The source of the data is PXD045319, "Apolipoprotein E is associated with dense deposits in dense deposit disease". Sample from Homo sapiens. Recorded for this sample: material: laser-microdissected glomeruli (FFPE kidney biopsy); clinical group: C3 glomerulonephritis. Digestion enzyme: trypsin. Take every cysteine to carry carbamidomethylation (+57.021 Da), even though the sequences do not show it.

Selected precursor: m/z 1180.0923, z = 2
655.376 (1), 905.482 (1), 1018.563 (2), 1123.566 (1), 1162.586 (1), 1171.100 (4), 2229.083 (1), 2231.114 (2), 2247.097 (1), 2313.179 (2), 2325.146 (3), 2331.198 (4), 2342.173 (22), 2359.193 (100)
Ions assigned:
| m/z | ion |
|---|---|
| 1123.566 | y20^2+ |
| 1018.563 | b9 |
| 2229.083 | y20-NH3 |
| 1171.100 | parent-H2O^2+ |
Assignment: LASYLDKVQALEEANND[-18.0106]LENK (doubtful, 15%); or LASYLDKVQALEEANNDLE[-18.0106]NK (doubtful, 5%); or LASYLDKVQALE[-18.0106]EANNDLENK (doubtful, 5%); or LASYLDKVQALEE[-18.0106]ANNDLENK (doubtful, 5%); or none of these (leaning, 70%)
Localization is not certain.